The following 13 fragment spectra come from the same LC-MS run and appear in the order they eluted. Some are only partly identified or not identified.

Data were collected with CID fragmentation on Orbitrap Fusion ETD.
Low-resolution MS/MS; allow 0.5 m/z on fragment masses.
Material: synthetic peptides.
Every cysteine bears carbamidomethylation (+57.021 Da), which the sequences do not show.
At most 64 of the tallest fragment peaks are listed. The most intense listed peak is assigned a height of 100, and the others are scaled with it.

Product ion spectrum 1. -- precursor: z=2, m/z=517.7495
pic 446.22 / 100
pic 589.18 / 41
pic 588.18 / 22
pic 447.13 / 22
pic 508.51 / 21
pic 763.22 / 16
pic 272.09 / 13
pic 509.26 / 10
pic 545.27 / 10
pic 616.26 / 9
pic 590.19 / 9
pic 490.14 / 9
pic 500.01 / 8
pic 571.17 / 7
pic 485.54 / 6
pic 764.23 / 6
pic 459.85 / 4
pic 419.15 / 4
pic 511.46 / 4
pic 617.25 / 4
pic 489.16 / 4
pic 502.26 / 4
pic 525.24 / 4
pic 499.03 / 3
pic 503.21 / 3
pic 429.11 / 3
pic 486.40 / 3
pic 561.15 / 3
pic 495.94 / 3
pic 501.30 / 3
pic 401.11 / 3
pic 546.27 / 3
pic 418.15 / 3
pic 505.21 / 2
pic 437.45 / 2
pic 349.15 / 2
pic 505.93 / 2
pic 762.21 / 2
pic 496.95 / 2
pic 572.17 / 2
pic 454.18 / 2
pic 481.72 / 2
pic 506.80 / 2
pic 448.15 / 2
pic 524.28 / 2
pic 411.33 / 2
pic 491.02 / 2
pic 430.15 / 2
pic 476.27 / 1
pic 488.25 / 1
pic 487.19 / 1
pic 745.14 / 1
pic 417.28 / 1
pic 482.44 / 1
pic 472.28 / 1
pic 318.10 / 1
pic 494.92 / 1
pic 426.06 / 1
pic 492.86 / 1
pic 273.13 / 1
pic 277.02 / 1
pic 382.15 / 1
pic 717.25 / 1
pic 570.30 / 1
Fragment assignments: {"y3 +SSR": 349.15, "y4 +P": 446.22, "y5 +V": 545.27, "y6 +A": 616.26, "y7 +M[Oxidation]": 763.22, "b3 +AAQ[Deamidated]": 272.09, "b4 +M[Oxidation]": 419.15, "b5 +A": 490.14, "b6 +V": 589.18, "y4-NH3": 429.11, "b4-H2O": 401.11, "b6-H2O": 571.17, "p-H2O++": 508.51, "y4 iso1": 447.13, "b5 iso1": 491.02, "y5 iso1": 546.27, "b6 iso1": 590.19, "y6 iso1": 617.25, "y7 iso1": 764.23}
Putative peptide: AAQ[Deamidated]M[Oxidation]AVPSSR (confidence 98%)
Precursor neutral mass: 1033.484 Da | Order not fixed by the main ion series: A1-Q3, S8-R10

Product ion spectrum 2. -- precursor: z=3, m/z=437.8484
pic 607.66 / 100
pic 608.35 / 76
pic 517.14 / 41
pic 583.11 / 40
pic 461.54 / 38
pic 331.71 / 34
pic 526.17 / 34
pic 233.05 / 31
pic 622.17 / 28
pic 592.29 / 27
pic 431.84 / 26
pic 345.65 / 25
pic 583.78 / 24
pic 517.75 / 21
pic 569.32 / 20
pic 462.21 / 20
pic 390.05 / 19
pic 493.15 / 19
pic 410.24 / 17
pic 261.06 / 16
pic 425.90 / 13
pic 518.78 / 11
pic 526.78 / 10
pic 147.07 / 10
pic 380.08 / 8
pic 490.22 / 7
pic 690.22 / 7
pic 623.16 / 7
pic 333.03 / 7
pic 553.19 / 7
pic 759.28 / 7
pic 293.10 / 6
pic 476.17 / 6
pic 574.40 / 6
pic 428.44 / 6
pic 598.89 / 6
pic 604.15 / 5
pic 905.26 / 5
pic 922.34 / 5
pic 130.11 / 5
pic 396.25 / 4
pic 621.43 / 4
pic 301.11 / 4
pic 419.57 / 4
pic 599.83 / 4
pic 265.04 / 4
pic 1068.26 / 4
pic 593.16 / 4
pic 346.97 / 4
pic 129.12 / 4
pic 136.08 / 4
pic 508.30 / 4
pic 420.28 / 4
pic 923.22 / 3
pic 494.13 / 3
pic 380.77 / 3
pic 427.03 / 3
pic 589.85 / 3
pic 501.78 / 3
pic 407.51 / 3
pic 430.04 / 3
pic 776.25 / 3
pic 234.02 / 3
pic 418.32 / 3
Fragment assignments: {"y1 +K": 147.07, "y3 +GE": 333.03, "y4 +C": 493.15, "y5 +E": 622.17, "y6 +H": 759.28, "y6++": 380.08, "y7 +Y": 922.34, "y7++": 461.54, "y8++ +E": 526.17, "y9++ +Y": 607.66, "b2 +PY": 261.06, "b3 +E": 390.05, "b4 +Y": 553.19, "b5 +H": 690.22, "b5++": 345.65, "b6++ +E": 410.24, "b7++ +C": 490.22, "b9++ +GE": 583.11, "y1-H2O": 129.12, "y4-NH3": 476.17, "y5-H2O": 604.15, "y7-NH3": 905.26, "y8-H2O++": 517.14, "a2": 233.05, "p-H2O+++": 431.84, "imm(Y)": 136.08, "y4 iso1": 494.13, "y5 iso1": 623.16, "y7 iso1": 923.22}
Putative peptide: PYEYHECGEK (confidence 90%)
Precursor neutral mass: 1310.523 Da | Order not fixed by the main ion series: G8-E9

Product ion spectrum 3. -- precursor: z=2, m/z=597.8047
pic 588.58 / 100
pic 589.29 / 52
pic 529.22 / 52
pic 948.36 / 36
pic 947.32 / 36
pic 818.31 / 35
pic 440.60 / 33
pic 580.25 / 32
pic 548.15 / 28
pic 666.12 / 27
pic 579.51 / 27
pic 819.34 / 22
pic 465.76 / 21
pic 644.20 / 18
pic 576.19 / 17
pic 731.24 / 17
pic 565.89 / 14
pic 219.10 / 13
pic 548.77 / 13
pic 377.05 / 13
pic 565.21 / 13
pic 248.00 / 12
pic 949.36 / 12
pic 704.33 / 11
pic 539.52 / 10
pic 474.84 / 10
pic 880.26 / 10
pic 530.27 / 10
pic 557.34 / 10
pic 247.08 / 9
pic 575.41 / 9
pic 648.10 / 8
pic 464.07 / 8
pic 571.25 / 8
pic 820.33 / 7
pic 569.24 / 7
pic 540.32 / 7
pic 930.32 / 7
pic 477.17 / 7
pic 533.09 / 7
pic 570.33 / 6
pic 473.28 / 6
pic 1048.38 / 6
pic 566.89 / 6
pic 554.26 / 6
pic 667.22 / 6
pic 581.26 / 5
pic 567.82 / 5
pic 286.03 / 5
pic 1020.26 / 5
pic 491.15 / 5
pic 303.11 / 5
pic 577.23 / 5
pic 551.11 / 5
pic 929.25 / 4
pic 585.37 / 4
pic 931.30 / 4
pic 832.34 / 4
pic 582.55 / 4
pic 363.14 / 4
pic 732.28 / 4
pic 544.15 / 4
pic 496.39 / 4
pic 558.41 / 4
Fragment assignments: {"y3 +SEK": 363.14, "y4 +N": 477.17, "y5 +V": 576.19, "y6 +K": 704.33, "y8 +EN[Deamidated]": 948.36, "y8++": 474.84, "y9++ +F": 548.15, "b2 +VF": 247.08, "b4 +EN[Deamidated]": 491.15, "b7 +KVN": 832.34, "b9 +SE": 1048.38, "y8-H2O": 930.32, "y8-H2O++": 465.76, "b4-H2O": 473.28, "a2": 219.10, "p-H2O++": 588.58, "y5 iso1": 577.23, "y8 iso1": 949.36}
Putative peptide: VFEN[Deamidated]KVNSEK (confidence 90%)
Precursor neutral mass: 1193.595 Da | Order not fixed by the main ion series: E3-N4, S8-E9

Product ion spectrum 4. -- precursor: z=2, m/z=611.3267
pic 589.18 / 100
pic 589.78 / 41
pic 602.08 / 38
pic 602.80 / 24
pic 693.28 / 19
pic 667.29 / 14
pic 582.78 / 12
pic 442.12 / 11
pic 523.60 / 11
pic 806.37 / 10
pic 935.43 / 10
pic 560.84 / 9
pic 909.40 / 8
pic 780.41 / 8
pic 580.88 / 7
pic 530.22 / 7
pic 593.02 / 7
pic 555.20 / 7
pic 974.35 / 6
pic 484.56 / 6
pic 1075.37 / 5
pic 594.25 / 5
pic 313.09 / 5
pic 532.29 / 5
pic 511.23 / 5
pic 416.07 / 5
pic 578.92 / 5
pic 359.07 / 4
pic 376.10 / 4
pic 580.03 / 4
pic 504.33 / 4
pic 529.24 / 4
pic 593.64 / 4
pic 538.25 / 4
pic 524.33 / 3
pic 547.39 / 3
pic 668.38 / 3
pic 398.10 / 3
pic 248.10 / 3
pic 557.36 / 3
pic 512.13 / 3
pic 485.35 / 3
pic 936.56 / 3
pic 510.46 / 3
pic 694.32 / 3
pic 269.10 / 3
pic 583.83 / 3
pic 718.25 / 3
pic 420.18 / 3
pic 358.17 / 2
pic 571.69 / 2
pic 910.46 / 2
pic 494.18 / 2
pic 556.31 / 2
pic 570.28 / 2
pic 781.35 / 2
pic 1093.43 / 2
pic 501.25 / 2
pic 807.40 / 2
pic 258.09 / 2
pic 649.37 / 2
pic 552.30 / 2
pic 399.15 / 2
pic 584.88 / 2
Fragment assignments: no assignments
Putative peptide: no reliable match
Precursor neutral mass: 1220.639 Da

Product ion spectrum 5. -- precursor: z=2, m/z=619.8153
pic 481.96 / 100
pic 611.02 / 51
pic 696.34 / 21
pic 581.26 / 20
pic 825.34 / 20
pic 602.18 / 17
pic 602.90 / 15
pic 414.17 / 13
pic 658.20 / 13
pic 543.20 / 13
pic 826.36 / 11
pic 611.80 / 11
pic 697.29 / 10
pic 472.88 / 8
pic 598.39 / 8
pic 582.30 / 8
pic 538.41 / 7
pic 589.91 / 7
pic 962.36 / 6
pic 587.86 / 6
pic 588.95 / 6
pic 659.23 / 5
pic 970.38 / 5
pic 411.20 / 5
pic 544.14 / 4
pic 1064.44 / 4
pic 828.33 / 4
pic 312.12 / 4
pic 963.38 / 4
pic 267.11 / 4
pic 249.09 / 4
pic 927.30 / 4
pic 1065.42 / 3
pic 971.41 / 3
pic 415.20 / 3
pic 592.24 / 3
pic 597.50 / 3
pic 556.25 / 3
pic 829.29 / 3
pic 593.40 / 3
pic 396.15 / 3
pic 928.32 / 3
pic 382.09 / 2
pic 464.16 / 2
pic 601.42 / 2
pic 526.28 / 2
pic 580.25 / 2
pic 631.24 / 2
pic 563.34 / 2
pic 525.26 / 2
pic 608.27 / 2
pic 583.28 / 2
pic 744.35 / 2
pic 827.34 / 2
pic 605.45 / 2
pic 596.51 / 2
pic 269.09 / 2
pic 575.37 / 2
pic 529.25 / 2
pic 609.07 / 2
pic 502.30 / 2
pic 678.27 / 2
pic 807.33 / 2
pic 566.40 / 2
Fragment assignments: {"y2 +HR": 312.12, "y3 +V": 411.20, "y5 +GI": 581.26, "y6 +N[Deamidated]": 696.34, "y7 +E": 825.34, "y8 +H": 962.36, "y8++": 481.96, "y9++ +L": 538.41, "b3 +YLH": 414.17, "b4 +E": 543.20, "b5 +N[Deamidated]": 658.20, "b7 +GI": 828.33, "b8 +V": 927.30, "b9 +H": 1064.44, "y8-H2O++": 472.88, "b3-H2O": 396.15, "a2": 249.09, "p-H2O++": 611.02, "b3 iso1": 415.20, "b4 iso1": 544.14, "y5 iso1": 582.30, "b5 iso1": 659.23, "y6 iso1": 697.29, "y7 iso1": 826.36, "b7 iso1": 829.29, "b8 iso1": 928.32, "y8 iso1": 963.38, "b9 iso1": 1065.42}
Putative peptide: YLHEN[Deamidated]GIVHR (confidence 99%)
Precursor neutral mass: 1237.616 Da | Order not fixed by the main ion series: G6-I7

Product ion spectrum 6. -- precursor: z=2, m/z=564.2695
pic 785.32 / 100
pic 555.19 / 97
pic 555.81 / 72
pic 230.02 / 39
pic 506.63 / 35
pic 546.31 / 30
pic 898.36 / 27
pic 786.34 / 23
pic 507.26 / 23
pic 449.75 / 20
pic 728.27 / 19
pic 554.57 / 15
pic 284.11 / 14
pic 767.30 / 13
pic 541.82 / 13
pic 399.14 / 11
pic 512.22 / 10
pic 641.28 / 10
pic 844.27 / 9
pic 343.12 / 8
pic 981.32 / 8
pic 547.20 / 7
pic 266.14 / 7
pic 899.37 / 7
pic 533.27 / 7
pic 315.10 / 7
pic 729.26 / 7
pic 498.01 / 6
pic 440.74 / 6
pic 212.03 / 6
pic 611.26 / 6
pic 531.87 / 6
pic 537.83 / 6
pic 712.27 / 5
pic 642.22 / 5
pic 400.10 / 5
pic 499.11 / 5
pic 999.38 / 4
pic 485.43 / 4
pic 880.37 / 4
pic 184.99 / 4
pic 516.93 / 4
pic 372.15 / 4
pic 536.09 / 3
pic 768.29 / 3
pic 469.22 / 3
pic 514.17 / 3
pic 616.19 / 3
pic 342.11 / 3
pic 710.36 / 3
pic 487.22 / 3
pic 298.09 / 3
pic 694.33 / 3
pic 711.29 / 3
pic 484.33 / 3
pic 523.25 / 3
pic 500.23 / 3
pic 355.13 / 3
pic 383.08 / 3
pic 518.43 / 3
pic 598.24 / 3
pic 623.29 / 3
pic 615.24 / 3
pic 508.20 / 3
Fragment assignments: {"y2 +HK": 284.11, "y3 +D": 399.14, "y4 +I": 512.22, "y5 +E": 641.28, "y6 +S": 728.27, "y7 +G": 785.32, "y8 +L": 898.36, "y8++": 449.75, "y9++ +N[Deamidated]": 507.26, "b2 +NN[Deamidated]": 230.02, "b3 +L": 343.12, "b4 +G": 400.10, "b5 +S": 487.22, "b6 +E": 616.19, "b7 +I": 729.26, "b8 +D": 844.27, "b9 +H": 981.32, "y2-H2O": 266.14, "y5-H2O": 623.29, "y6-H2O": 710.36, "y7-H2O": 767.30, "y8-H2O": 880.37, "b2-H2O": 212.03, "b4-NH3": 383.08, "b5-H2O": 469.22, "b6-H2O": 598.24, "b7-NH3": 712.27, "a3": 315.10, "a4": 372.15, "p-H2O++": 555.19, "y5 iso1": 642.22, "y7 iso1": 786.34, "y8 iso1": 899.37}
Putative peptide: NN[Deamidated]LGSEIDHK (confidence 65%) / N[Deamidated]NLGSEIDHK (confidence 35%)
Precursor neutral mass: 1126.524 Da

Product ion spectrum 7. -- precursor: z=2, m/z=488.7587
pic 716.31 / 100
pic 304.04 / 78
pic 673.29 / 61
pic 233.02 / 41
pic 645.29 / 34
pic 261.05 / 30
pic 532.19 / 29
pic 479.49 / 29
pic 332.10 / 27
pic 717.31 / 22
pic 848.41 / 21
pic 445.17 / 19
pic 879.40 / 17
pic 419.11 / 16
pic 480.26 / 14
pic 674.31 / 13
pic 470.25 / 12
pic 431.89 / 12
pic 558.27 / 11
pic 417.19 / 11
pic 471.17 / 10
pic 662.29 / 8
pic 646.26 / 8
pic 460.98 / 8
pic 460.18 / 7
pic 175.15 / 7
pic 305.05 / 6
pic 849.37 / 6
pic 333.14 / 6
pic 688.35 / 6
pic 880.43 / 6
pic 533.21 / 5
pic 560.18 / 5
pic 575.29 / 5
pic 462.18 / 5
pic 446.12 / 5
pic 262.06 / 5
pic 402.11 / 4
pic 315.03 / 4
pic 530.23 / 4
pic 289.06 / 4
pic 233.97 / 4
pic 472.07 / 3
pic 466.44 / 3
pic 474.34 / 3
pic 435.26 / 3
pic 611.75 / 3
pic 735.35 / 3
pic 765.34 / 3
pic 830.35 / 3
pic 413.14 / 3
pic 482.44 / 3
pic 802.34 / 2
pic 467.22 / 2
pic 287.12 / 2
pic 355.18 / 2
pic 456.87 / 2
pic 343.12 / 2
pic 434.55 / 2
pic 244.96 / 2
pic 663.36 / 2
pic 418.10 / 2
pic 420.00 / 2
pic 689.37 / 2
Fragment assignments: {"y1 +R": 175.15, "y3 +DE": 419.11, "y4 +L": 532.19, "y5 +L": 645.29, "y6 +A": 716.31, "y7 +Y": 879.40, "b2 +PY": 261.05, "b3 +A": 332.10, "b4 +L": 445.17, "b5 +L": 558.27, "b6 +D": 673.29, "b7 +E": 802.34, "y2-NH3": 287.12, "y3-NH3": 402.11, "a2": 233.02, "a4": 417.19, "a5": 530.23, "y2 or a3": 304.04, "p-H2O++": 479.49, "y3 iso1": 420.00, "b4 iso1": 446.12, "y4 iso1": 533.21, "y5 iso1": 646.26, "b6 iso1": 674.31, "y6 iso1": 717.31, "y7 iso1": 880.43}
Putative peptide: PYALLDER (confidence 99%)
Precursor neutral mass: 975.503 Da | Order not fixed by the main ion series: none

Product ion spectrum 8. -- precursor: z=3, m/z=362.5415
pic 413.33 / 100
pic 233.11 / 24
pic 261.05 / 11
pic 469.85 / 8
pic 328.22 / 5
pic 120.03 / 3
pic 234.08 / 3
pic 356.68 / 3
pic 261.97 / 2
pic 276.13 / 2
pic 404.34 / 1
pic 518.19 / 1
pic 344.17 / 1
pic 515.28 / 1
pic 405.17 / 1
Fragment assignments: {"y4": 518.19, "y5++ +H": 328.22, "y7++ +LG": 413.33, "y8++ +I": 469.85, "b2 +FI": 261.05, "a2": 233.11}
Putative peptide: FILGHLETR (confidence 99%)
Precursor neutral mass: 1084.603 Da | Order not fixed by the main ion series: L3-G4, L6-R9

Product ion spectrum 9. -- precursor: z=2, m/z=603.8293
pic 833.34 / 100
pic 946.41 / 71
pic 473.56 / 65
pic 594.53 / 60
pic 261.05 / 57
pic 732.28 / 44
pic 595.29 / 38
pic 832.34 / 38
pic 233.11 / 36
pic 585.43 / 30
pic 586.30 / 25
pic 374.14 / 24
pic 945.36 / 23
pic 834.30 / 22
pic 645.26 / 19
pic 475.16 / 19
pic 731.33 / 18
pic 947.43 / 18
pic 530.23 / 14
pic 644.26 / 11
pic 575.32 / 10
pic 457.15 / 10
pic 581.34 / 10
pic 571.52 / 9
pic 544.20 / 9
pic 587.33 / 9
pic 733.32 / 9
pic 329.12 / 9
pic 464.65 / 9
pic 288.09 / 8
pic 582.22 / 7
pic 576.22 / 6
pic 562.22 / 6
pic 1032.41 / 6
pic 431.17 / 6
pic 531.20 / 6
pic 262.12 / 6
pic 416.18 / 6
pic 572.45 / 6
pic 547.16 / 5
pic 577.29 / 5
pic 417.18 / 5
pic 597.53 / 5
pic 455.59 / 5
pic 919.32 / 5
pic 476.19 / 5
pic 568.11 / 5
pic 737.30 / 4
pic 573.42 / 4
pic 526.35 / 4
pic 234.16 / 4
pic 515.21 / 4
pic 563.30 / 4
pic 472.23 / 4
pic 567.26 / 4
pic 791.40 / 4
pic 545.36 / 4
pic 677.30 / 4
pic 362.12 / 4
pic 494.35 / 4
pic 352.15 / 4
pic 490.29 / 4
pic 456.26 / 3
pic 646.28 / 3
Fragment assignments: {"y2 +LR": 288.09, "y3 +Q": 416.18, "y4 +N": 530.23, "y5 +N[Deamidated]": 645.26, "y6 +S": 732.28, "y7 +T": 833.34, "y8 +I": 946.41, "y8++": 473.56, "b2 +FL": 261.05, "b3 +I": 374.14, "b4 +T": 475.16, "b5 +S": 562.22, "b6 +N[Deamidated]": 677.30, "b7 +N": 791.40, "b8 +Q": 919.32, "b9 +L": 1032.41, "y8-H2O++": 464.65, "b4-H2O": 457.15, "b5-H2O": 544.20, "a2": 233.11, "p-H2O++": 594.53, "b4 iso1": 476.19, "y4 iso1": 531.20, "b5-H2O iso1": 545.36, "y5 iso1": 646.28, "y6 iso1": 733.32, "y7 iso1": 834.30, "y8 iso1": 947.43}
Putative peptide: FLITSN[Deamidated]NQLR (confidence 65%) / FLITSNN[Deamidated]QLR (confidence 30%)
Precursor neutral mass: 1205.644 Da

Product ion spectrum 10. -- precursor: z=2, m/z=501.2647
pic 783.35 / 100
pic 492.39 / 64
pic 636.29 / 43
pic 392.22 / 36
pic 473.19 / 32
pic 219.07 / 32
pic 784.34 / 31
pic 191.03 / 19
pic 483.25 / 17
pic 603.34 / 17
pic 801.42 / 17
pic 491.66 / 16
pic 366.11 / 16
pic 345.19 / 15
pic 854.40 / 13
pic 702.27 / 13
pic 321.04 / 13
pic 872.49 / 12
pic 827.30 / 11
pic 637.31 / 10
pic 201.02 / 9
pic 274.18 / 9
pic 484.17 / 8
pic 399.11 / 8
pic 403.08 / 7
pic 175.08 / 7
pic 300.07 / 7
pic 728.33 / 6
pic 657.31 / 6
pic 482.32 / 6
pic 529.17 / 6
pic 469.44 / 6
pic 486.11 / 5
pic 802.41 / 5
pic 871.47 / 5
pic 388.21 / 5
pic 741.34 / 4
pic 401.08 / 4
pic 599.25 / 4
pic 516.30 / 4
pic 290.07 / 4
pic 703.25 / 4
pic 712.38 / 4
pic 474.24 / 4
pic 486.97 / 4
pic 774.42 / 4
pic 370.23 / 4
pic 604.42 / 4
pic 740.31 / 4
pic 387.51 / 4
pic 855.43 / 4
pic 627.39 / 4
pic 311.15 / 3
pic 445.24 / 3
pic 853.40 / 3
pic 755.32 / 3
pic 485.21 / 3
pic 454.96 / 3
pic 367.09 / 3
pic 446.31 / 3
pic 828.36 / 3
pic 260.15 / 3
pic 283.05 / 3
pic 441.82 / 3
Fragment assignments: {"y1 +R": 175.08, "y2 +V": 274.18, "y3 +A": 345.19, "y4 +Q": 473.19, "y5 +Y": 636.29, "y6 +F": 783.35, "y6++": 392.22, "y7 +A": 854.40, "b2 +FA": 219.07, "b3 +F": 366.11, "b4 +Y": 529.17, "b5 +Q": 657.31, "b6 +A": 728.33, "b7 +V": 827.30, "b2-H2O": 201.02, "a2": 191.03, "p-H2O++": 492.39, "b3 iso1": 367.09, "y4 iso1": 474.24, "y5 iso1": 637.31, "y6 iso1": 784.34, "b7 iso1": 828.36, "y7 iso1": 855.43}
Putative peptide: FAFYQAVR (confidence 99%)
Precursor neutral mass: 1000.515 Da | Order not fixed by the main ion series: none

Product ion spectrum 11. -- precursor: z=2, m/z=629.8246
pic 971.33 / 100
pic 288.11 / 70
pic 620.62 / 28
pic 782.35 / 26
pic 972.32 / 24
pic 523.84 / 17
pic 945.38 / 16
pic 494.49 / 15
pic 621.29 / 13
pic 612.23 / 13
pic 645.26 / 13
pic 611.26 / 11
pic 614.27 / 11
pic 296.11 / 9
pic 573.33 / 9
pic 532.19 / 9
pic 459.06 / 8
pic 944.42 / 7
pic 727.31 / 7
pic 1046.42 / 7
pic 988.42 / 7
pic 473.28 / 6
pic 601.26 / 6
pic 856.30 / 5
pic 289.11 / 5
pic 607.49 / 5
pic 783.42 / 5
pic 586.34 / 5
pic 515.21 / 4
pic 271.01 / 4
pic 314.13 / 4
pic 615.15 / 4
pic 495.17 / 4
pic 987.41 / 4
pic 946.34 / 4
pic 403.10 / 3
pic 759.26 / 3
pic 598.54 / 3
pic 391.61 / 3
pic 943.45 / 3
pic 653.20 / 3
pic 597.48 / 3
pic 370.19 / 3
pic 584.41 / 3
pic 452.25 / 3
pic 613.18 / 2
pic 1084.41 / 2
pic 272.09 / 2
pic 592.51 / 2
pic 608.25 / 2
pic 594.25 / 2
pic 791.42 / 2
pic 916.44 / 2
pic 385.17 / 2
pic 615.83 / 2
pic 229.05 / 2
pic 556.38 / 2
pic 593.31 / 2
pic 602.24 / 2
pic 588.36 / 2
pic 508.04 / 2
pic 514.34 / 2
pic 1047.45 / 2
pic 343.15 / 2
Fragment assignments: {"y2 +LR": 288.11, "y3 +D": 403.10, "y4 +E": 532.19, "y5 +L": 645.26, "y6 +H": 782.35, "y6++": 391.61, "y7 +Y": 945.38, "y8 +T": 1046.42, "y8++": 523.84, "y9++ +V": 573.33, "b3 +[Acetyl]-AVT": 314.13, "b5 +YH": 614.27, "b6 +L": 727.31, "b7 +E": 856.30, "b8 +D": 971.33, "b9 +L": 1084.41, "y3-H2O": 385.17, "b3-H2O": 296.11, "b4-H2O": 459.06, "p-H2O++": 620.62, "b5 iso1": 615.15, "y6 iso1": 783.42, "y7 iso1": 946.34, "b8 iso1": 972.32, "y8 iso1": 1047.45}
Putative peptide: [Acetyl]-AVTYHLEDLR (confidence 90%)
Precursor neutral mass: 1257.635 Da | Order not fixed by the main ion series: none

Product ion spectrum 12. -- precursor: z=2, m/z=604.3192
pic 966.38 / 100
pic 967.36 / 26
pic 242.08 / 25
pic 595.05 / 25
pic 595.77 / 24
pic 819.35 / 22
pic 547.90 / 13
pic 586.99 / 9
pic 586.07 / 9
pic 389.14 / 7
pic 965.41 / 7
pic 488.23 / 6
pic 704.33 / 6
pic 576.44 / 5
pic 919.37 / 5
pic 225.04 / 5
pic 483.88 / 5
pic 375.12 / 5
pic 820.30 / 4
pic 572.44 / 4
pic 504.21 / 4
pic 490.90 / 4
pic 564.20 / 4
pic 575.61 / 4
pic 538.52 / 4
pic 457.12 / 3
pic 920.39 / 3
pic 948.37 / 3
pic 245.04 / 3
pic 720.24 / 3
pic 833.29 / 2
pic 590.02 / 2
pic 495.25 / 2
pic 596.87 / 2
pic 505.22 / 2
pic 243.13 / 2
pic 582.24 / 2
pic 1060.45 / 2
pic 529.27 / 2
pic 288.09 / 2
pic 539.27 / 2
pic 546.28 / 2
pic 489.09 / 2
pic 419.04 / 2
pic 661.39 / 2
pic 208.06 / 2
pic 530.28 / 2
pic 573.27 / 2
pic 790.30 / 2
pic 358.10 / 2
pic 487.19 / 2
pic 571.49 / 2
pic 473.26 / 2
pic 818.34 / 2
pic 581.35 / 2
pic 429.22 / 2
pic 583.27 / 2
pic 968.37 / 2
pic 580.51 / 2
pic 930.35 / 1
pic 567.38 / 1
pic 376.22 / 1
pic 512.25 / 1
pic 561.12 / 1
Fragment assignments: {"y3 +SLR": 375.12, "y4 +L": 488.23, "y6 +TD": 704.33, "y7 +N[Deamidated]": 819.35, "y8 +F": 966.38, "y8++": 483.88, "y9++ +Q": 547.90, "b2 +IQ": 242.08, "b3 +F": 389.14, "b4 +N[Deamidated]": 504.21, "b6 +TD": 720.24, "b7 +L": 833.29, "b8 +S": 920.39, "y8-H2O": 948.37, "b2-NH3": 225.04, "p-H2O++": 595.05, "y3 iso1": 376.22, "y4 iso1": 489.09, "y7 iso1": 820.30, "y8 iso1": 967.36}
Putative peptide: IQFN[Deamidated]TDLSLR (confidence 99%)
Precursor neutral mass: 1206.624 Da | Order not fixed by the main ion series: T5-D6, L9-R10

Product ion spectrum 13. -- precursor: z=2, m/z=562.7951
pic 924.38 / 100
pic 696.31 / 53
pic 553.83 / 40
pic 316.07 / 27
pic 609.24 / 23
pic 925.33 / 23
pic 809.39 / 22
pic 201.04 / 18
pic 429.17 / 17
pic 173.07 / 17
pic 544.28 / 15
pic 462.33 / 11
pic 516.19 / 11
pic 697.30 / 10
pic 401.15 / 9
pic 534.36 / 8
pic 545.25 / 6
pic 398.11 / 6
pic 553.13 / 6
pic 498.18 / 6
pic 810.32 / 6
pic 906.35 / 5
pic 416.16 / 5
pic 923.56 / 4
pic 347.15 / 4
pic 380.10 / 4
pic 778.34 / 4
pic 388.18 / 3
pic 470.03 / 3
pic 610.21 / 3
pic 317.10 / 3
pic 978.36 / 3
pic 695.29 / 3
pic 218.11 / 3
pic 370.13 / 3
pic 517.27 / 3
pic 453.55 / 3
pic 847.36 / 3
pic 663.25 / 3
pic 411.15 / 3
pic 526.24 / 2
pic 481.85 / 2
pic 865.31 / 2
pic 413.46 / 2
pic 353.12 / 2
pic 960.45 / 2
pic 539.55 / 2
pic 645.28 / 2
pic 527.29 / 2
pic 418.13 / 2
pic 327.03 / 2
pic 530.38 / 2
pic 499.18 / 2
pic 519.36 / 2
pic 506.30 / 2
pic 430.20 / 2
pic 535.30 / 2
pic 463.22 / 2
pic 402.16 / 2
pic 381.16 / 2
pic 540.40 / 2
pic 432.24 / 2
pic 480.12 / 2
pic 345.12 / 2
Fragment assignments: {"y3 +SLK": 347.15, "y4 +N[Deamidated]": 462.33, "y5 +F": 609.24, "y6 +S": 696.31, "y7 +L": 809.39, "y8 +D": 924.38, "b2 +SL": 201.04, "b3 +D": 316.07, "b4 +L": 429.17, "b5 +S": 516.19, "b6 +F": 663.25, "b7 +N[Deamidated]": 778.34, "b8 +S": 865.31, "b9 +L": 978.36, "y8-H2O": 906.35, "b4-H2O": 411.15, "b5-H2O": 498.18, "b6-H2O": 645.28, "b8-H2O": 847.36, "b9-H2O": 960.45, "a2": 173.07, "a4": 401.15, "p-H2O++": 553.83, "b4 iso1": 430.20, "y4 iso1": 463.22, "b5 iso1": 517.27, "y5 iso1": 610.21, "y6 iso1": 697.30, "y7 iso1": 810.32, "y8 iso1": 925.33}
Putative peptide: SLDLSFN[Deamidated]SLK (confidence 99%)
Precursor neutral mass: 1123.576 Da | Order not fixed by the main ion series: S1-L2